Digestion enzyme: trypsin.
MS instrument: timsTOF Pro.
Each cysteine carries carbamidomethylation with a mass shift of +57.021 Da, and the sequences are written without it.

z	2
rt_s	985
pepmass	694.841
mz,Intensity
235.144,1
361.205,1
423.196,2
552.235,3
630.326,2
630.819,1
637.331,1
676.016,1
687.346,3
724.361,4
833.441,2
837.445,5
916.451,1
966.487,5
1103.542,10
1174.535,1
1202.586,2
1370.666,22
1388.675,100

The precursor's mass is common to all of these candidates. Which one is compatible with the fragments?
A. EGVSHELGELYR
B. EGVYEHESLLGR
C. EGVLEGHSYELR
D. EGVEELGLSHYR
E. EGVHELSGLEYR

Result: E, EGVHELSGLEYR.

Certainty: 99%
Peak identities: 637.331: y5 | 724.361: y6 | 837.445: y7 | 966.487: y8 | 1103.542: y9 | 630.326: y11²⁺ | 423.196: b4 | 552.235: b5 | 1388.675: prec